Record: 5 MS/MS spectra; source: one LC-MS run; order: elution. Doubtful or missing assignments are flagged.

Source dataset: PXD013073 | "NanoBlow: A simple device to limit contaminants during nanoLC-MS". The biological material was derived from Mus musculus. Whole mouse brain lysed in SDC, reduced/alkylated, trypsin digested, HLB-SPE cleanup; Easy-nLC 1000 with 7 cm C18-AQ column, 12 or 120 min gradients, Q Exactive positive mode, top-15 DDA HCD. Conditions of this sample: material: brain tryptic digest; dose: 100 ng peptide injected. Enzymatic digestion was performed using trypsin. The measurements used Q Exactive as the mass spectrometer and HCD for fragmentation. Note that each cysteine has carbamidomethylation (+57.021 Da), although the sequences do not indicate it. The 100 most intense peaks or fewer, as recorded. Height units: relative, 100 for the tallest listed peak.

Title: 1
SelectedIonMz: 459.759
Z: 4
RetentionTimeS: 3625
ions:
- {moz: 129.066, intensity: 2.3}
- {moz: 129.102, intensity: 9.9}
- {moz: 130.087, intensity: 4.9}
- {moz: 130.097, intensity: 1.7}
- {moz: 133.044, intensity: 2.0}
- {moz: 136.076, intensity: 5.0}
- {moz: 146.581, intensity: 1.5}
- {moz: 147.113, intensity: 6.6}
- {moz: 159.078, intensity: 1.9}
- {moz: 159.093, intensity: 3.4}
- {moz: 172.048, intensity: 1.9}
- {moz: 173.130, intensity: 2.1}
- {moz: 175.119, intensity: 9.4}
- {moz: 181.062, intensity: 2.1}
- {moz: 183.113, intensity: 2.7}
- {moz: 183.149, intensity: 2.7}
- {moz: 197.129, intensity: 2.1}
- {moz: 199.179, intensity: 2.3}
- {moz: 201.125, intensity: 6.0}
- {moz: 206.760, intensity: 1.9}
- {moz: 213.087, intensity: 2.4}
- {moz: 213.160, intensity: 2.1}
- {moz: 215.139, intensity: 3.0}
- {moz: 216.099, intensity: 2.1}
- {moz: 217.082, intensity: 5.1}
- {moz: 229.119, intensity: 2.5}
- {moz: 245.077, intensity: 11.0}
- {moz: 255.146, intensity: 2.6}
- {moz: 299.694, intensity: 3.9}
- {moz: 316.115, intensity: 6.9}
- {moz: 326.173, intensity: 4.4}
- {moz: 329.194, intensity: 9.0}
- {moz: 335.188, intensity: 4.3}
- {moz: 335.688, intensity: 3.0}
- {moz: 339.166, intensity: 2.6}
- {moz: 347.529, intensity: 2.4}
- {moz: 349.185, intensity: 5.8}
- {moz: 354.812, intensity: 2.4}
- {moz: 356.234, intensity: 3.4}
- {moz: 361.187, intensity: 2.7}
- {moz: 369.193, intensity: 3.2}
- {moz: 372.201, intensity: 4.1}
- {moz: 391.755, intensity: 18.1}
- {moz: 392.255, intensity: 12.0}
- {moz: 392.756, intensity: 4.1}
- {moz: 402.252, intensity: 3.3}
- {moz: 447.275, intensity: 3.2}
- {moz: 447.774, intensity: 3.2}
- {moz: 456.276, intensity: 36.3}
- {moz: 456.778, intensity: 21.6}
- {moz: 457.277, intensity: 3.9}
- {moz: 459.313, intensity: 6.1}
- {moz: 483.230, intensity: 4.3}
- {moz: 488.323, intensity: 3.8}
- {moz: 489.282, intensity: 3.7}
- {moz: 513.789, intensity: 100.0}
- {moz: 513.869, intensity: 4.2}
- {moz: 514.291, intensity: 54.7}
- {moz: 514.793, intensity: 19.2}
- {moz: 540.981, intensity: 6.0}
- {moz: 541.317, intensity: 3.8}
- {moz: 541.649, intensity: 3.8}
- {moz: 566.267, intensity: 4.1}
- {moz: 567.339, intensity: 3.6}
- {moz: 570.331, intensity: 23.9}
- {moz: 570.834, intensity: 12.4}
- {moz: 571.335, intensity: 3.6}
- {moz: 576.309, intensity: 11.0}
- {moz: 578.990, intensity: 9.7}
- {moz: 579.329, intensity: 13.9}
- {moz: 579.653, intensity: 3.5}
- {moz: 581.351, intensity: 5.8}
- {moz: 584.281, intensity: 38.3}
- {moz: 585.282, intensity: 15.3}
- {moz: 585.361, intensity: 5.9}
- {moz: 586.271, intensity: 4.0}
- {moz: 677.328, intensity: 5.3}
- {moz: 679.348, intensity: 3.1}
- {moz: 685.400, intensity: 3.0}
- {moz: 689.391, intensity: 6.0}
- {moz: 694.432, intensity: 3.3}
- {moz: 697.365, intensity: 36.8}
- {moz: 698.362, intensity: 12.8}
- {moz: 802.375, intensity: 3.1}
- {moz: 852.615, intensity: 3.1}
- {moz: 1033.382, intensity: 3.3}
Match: TNRPDLIDEALLRPGR
Confidence in the match: secure
Not ruled out: -
Calculated mass: 1835.0013 Da
Bond coverage: 12 of 15
Stretches of unproven order: P4-D5, L12-R13, P14-G15
Peak annotations: y1 175.119 | internal DL-CO 201.125 | internal PD 213.087 | b2 216.099 | internal DE-CO 217.082 | internal DL 229.119 | internal DE 245.077 | y5 2+ 299.694 | internal DEA 316.115 | internal PDL 326.173 | y3 329.194 | b6 2+ 349.185 | y6 2+ 356.234 | b3 372.201 | y7 2+ 391.755 | y7 2+ isotope 392.255 | y7 2+ 2nd isotope 392.756 | y8-H2O 2+ 447.275 | y8-H2O 2+ isotope 447.774 | y8 2+ 456.276 | y8 2+ isotope 456.778 | y8 2+ 2nd isotope 457.277 | internal NRPD 483.230 | y9 2+ 513.789 | y9 2+ isotope 514.291 | y9 2+ 2nd isotope 514.793 | y14 3+ 540.981 | y14 3+ isotope 541.317 | y14 3+ 2nd isotope 541.649 | b5-H2O 566.267 | y10 2+ 570.331 | y10 2+ isotope 570.834 | y10 2+ 2nd isotope 571.335 | y15 3+ 578.990 | y15 3+ isotope 579.329 | y5-NH3 581.351 | b5 584.281 | b5 isotope 585.282 | b6-H2O 679.348 | y6-NH3 694.432 | b6 697.365

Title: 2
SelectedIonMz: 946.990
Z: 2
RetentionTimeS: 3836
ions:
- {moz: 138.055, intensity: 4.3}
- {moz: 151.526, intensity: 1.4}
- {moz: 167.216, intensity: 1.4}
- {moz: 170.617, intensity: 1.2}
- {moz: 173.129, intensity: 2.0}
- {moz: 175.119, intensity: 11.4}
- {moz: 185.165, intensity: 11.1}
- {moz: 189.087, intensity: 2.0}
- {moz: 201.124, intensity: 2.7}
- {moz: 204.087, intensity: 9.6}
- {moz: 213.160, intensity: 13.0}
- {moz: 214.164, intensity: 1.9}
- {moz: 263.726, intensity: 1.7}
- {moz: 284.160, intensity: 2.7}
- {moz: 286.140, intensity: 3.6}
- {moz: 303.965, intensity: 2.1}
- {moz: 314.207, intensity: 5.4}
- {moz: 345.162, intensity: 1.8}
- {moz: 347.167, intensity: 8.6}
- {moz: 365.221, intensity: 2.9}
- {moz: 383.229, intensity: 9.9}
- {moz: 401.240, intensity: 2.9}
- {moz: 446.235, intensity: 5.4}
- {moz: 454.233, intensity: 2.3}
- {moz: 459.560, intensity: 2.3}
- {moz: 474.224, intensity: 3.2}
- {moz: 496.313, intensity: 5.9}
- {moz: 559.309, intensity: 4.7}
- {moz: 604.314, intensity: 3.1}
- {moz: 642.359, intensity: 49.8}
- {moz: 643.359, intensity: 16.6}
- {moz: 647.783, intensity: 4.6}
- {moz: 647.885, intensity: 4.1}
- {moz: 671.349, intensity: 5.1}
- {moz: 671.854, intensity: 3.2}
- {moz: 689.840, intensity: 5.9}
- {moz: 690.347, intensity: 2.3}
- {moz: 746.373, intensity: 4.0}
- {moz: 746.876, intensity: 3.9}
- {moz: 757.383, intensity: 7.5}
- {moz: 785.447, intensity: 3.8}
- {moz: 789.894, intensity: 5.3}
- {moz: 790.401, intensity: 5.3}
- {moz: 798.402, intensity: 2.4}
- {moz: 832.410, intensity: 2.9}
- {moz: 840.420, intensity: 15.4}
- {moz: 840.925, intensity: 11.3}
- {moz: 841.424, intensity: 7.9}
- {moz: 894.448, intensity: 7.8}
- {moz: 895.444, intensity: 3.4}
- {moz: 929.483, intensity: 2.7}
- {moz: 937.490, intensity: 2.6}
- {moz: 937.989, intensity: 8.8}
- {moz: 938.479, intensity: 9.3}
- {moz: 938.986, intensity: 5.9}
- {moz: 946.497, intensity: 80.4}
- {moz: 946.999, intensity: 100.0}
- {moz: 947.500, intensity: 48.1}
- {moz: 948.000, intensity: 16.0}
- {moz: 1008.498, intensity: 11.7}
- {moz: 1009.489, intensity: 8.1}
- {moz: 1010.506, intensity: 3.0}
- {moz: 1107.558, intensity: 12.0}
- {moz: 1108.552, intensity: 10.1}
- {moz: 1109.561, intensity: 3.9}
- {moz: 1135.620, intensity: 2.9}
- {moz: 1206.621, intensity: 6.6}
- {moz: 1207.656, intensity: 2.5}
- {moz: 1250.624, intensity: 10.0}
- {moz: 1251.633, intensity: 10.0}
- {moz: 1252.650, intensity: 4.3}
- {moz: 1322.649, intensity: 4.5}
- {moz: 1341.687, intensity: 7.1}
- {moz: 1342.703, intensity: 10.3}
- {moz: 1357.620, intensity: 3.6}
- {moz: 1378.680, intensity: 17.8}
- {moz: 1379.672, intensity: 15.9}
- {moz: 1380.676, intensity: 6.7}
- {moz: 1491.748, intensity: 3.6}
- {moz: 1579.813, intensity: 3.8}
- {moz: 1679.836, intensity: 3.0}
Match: LVTSIGDVVNHDPVVGDR via the M+1 peak
Confidence in the match: probable
Not ruled out: -
Calculated mass: 1890.9799 Da
Bond coverage: 13 of 17
Stretches of unproven order: L1-V2, G6-D7, P13-V14, G16-D17
Peak annotations: internal VT-CO 173.129 | y1 175.119 | a2 185.165 | internal TS 189.087 | internal VT 201.124 | b2 213.160 | b2 isotope 214.164 | internal IGD 286.140 | b3 314.207 | y3 347.167 | b4-H2O 383.229 | b4 401.240 | y4 446.235 | b5-H2O 496.313 | b11-H2O 2+ 559.309 | y6 642.359 | y6 isotope 643.359 | y13 2+ 689.840 | y13 2+ isotope 690.347 | y14 2+ 746.373 | y14 2+ isotope 746.876 | y7 757.383 | b8 785.447 | y15 2+ 789.894 | y15 2+ isotope 790.401 | y16 2+ 840.420 | y16 2+ isotope 840.925 | y16 2+ 2nd isotope 841.424 | y8 894.448 | y8 isotope 895.444 | parent-H2O 2+ 937.490 | parent-NH3 2+ 937.989 | parent 2+ 946.497 | parent 2+ isotope 946.999 | parent 2+ 2nd isotope 947.500 | parent 2+ 3rd isotope 948.000 | y9 1008.498 | y10 1107.558 | y10 isotope 1108.552 | y10 2nd isotope 1109.561 | b11 1135.620 | y11 1206.621 | b12 1250.624 | b12 isotope 1251.633 | y13 1378.680 | y13 isotope 1379.672 | y13 2nd isotope 1380.676 | y14 1491.748 | y16 1679.836

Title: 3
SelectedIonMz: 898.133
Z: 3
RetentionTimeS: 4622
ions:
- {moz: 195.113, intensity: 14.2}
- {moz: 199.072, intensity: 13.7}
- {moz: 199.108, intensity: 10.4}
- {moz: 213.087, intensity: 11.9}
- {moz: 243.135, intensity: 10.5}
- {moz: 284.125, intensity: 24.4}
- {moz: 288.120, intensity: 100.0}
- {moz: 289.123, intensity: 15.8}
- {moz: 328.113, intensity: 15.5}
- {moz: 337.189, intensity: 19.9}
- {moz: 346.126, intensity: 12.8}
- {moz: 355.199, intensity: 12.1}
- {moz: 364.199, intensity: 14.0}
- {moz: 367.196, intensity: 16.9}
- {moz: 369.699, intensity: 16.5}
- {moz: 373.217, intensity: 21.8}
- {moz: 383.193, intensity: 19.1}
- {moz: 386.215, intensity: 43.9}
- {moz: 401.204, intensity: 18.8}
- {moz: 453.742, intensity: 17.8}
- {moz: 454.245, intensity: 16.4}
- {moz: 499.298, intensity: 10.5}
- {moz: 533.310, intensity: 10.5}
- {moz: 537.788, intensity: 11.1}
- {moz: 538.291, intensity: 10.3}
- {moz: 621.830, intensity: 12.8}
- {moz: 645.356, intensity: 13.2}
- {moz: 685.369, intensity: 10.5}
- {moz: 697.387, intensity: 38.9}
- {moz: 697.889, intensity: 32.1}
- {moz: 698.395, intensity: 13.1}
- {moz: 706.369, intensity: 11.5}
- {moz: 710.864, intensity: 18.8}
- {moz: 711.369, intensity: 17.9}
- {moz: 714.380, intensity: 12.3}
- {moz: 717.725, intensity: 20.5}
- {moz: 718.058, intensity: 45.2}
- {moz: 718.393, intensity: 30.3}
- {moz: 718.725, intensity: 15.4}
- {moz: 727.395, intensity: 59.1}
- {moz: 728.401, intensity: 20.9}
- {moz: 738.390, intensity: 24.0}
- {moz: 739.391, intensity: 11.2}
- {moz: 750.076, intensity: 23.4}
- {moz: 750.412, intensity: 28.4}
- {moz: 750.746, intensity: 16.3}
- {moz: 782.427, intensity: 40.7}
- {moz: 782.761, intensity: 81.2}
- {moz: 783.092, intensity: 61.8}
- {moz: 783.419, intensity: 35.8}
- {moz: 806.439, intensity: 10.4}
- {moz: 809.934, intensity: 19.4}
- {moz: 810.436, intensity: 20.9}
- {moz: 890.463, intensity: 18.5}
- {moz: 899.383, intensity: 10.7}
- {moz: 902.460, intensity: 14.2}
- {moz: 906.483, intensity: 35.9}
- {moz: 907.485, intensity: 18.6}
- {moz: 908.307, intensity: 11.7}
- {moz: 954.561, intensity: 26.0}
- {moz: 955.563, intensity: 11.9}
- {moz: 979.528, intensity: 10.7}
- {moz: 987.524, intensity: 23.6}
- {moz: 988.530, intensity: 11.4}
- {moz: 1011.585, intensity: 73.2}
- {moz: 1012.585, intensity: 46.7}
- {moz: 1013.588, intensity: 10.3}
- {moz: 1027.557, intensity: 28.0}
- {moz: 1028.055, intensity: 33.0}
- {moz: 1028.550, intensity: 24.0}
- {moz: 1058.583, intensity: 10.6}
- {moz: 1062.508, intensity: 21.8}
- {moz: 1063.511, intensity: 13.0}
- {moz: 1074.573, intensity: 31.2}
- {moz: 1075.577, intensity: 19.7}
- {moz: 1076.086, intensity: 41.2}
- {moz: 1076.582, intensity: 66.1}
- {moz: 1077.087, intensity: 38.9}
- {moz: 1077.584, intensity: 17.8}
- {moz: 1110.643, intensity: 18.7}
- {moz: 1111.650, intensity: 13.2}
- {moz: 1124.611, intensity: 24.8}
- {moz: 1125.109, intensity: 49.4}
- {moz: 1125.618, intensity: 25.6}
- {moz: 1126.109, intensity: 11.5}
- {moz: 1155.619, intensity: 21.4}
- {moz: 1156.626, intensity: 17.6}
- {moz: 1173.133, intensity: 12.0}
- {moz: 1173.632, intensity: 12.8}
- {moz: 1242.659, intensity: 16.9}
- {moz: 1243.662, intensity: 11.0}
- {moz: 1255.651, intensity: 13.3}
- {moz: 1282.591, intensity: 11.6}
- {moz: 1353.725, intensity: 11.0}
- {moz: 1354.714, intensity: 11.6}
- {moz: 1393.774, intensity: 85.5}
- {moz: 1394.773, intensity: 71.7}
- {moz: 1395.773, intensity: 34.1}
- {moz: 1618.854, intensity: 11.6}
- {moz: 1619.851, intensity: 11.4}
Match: APPEGLLGSPAAASGESALLTSPSGPQTK via the M+1 peak
Confidence in the match: uncertain
Not ruled out: -
Peak annotations: y7 714.380 | y9 902.460

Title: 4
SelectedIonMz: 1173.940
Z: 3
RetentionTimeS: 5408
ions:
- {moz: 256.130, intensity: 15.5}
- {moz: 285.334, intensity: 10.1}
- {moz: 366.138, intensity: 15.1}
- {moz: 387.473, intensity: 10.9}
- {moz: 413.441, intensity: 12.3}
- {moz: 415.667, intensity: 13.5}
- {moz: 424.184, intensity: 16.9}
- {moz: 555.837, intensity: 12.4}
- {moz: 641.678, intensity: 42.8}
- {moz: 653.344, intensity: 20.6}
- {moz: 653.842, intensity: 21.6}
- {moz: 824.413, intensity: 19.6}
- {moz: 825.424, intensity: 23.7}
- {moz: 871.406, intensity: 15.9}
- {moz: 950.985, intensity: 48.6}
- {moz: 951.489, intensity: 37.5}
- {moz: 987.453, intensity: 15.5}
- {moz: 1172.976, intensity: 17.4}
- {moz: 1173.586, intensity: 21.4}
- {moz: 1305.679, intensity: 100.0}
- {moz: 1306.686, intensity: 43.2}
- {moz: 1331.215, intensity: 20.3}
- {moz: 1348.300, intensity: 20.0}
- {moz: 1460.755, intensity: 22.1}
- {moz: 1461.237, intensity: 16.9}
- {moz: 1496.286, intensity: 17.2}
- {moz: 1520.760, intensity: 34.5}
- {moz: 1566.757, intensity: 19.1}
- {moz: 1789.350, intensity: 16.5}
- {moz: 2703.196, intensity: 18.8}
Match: GDTPASAASTGAAQ(deam)IISAAGDTLSVPAPAVQHEDTIK
Confidence in the match: outside chance
Not ruled out: GDTPASAASTGAAQIISAAGDTLSVPAPAVQHEDTIK via the M+1 peak [outside chance]
A deamidated peptide is hard to tell from a heavier isotope of the unmodified one.
Peak annotations under the best match: internal PAS 256.130 | b5-H2O 424.184 | y12 2+ 653.344 | y12 2+ isotope 653.842 | b12 987.453 | y12 1305.679 | y12 isotope 1306.686 | y27 2+ 1331.215 | y30 2+ 1460.755 | y31 2+ 1496.286

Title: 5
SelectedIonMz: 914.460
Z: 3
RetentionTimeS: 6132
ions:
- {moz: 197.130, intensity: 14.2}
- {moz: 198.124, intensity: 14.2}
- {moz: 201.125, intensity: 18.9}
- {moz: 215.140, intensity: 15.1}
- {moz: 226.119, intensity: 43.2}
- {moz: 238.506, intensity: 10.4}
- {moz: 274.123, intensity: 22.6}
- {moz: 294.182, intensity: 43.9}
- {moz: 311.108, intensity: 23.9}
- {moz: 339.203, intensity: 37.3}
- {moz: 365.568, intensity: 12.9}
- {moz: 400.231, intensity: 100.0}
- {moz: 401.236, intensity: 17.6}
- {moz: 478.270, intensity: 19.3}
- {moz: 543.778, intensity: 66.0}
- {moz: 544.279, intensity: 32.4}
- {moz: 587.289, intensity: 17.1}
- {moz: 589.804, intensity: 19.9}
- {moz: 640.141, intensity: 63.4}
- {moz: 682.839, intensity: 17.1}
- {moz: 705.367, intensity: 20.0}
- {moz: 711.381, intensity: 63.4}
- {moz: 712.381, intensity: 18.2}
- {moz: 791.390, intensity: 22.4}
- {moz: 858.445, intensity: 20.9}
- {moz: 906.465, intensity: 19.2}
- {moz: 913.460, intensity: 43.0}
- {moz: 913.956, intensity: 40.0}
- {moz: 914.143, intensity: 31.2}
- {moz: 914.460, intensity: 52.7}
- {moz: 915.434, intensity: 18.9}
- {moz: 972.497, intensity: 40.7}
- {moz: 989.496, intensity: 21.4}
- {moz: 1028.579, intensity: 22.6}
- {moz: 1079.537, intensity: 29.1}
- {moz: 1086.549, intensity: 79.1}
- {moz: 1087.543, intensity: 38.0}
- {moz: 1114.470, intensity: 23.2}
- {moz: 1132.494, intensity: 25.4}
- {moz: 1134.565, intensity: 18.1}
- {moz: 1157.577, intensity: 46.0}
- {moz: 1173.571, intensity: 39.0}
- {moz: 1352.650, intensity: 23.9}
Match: LCPPVPGQALMGM(ox)VVSPPTPSEPSFK via the M+2 peak
Confidence in the match: uncertain
Not ruled out: LCPPVPGQALM(ox)GMVVSPPTPSEPSFK via the M+2 peak [outside chance]; LCPPVP(ox)GQALMGMVVSPPTPSEPSFK via the M+2 peak [outside chance]; LCPPVPGQ(deam)ALM(ox)GMVVSPPTPSEPSFK via the M+1 peak [outside chance]
Peak annotations under the best match: b2 274.123 | y2 294.182 | y4 478.270 | y10 2+ 543.778 | y10 2+ isotope 544.279 | y11 2+ 587.289 | y7 791.390 | y9 989.496 | y10 1086.549 | y10 isotope 1087.543 | y11 1173.571